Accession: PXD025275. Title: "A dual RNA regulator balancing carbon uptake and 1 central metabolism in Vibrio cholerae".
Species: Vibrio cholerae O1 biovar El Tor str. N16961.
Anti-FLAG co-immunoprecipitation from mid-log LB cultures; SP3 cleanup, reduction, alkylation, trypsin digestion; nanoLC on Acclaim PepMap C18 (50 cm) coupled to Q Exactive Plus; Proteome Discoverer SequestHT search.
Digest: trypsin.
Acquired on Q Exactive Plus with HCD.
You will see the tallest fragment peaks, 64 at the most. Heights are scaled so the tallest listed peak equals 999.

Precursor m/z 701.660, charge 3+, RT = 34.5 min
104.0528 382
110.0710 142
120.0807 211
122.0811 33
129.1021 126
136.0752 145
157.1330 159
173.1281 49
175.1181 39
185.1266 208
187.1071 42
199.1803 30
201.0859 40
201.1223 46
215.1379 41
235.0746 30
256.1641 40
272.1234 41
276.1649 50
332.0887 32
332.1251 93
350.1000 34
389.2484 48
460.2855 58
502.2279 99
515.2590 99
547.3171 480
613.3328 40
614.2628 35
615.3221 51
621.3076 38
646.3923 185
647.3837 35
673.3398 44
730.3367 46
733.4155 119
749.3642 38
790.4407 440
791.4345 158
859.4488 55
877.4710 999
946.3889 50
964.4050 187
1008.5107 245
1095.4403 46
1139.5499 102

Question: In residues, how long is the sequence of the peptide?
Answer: 20 residues long.

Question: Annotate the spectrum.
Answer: 175.12 -> y1; 276.16 -> y2; 389.25 -> y3; 460.29 -> y4; 547.32 -> y5; 733.42 -> y7; 790.44 -> y8; 877.47 -> y9; 1008.51 -> y10; 1139.55 -> y11; 185.13 -> b2; 256.16 -> b3; 730.34 -> b7; 964.41 -> b9; 1095.44 -> b10; 946.39 -> b9-H2O; 157.13 -> a2; 187.11 -> int. SV; 201.09 -> int. AE; 215.14 -> int. IT; 235.07 -> int. SM[Oxidation]; 272.12 -> int. AAE; 332.09 -> int. DSM[Oxidation]-H2O; 332.13 -> int. AEM; 350.10 -> int. DSM[Oxidation]; 104.05 -> M immonium

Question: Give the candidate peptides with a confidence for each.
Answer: IAAEMVDSM[Oxidation]MMSGSVSAITR (probable, 90%) / IAAEM[Oxidation]VDSMMMSGSVSAITR (unlikely, 5%)
The peaks do not settle the modification site.

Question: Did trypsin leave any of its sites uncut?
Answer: No missed cleavages.

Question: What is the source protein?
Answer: Penicillin-binding protein activator LpoB (VC_1894, Q9KQV4), residues 45 to 64.